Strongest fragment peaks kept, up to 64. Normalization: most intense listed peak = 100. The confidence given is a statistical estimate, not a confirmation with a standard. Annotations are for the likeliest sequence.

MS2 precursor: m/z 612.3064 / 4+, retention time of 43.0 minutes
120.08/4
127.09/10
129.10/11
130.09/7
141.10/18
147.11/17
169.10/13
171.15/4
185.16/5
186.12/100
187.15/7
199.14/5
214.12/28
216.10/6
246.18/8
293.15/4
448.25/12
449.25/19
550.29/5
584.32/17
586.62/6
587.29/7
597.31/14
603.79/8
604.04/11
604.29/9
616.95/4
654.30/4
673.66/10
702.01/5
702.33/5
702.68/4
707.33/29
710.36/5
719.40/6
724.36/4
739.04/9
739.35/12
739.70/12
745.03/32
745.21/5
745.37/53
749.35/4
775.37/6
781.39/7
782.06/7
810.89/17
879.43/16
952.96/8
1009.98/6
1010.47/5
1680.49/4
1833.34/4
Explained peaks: 147.11 y1 +K, 246.18 y2 +V, 719.40 y6, 550.29 y9 2+ +HDK, 775.37 y13 2+, 810.89 y14 2+ +A, 879.43 y15 2+ +H, 586.62 y15 3+, 952.96 y16 2+ +F, 1009.98 y17 2+ +N, 673.66 y17 3+, 707.33 y18 3+ +T, 745.03 y19 3+ +L, 214.12 b2 +NV, 129.10 y1-H2O, 130.09 y1-NH3, 1010.47 b9-H2O, 186.12 a2, 216.10 int TN, 120.08 imm F, 745.37 y19 3+ M+1
ID: NVLTNFHAMSMTHDKLC[Carbamidomethyl]SIVK
P(correct): 99%
Runners-up: -
Modified residues: carbamidomethylation on C17
Chemical formula: C105H172N30O31S3
Error: -0.1 ppm
Explained intensity: 59%
Bonds covered: 11 of 20
From protein: Small ribosomal subunit protein eS1 (rps-3A, P48154)
Neutral mass: 2445.196 Da
Order taken from the database: N1-V2, M9-T12, H13-K15, L16-I19

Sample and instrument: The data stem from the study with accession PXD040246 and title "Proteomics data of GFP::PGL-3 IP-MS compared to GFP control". Organism: Caenorhabditis elegans. Sample details: material: embryos; treatment: heat stress (26 °C); extract: GFP-Trap immunoprecipitation. The digest was prepared with trypsin. Spectra were acquired by HCD fragmentation; the instrument was Orbitrap Exploris 480.